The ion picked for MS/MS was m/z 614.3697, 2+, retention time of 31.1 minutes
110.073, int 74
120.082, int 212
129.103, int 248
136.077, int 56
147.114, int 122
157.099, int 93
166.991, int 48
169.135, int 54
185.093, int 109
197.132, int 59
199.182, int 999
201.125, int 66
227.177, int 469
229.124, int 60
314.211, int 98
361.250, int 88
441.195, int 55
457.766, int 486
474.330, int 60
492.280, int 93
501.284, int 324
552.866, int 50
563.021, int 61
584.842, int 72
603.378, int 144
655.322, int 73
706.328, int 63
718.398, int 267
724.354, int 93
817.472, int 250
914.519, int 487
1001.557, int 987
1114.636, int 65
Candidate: LISPVDELTLK [0.99]
Modifications: none; Formula: C56H98N12O18; Calculated mass: 1226.7122 Da; Error: +10.3 ppm; Order not fixed by the main ion series: T9-L10
Fragment assignments:
147.114	y1
361.250	y3
474.330	y4
603.378	y5
718.398	y6
817.472	y7
914.519	y8
457.766	y8^2
1001.557	y9
501.284	y9^2
1114.636	y10
227.177	b2
314.211	b3
129.103	y1-H2O
492.280	y9-H2O^2
199.182	a2
157.099	internal SP-CO
169.135	internal PV-CO
185.093	internal SP
197.132	internal PV
201.125	internal IS

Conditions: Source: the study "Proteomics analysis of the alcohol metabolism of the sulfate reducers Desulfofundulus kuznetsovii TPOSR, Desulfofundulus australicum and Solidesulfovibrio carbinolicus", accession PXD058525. Experimental condition: material: cells; genotype: wild type; treatment: electron donor: ethanol; dose: 20 mM; medium: sulfate basal medium with cobalt and vitamin B12; time: mid-exponential phase. The digestion used trypsin. The peptide ions were fragmented by HCD; the mass spectrometer was Orbitrap Exploris 480.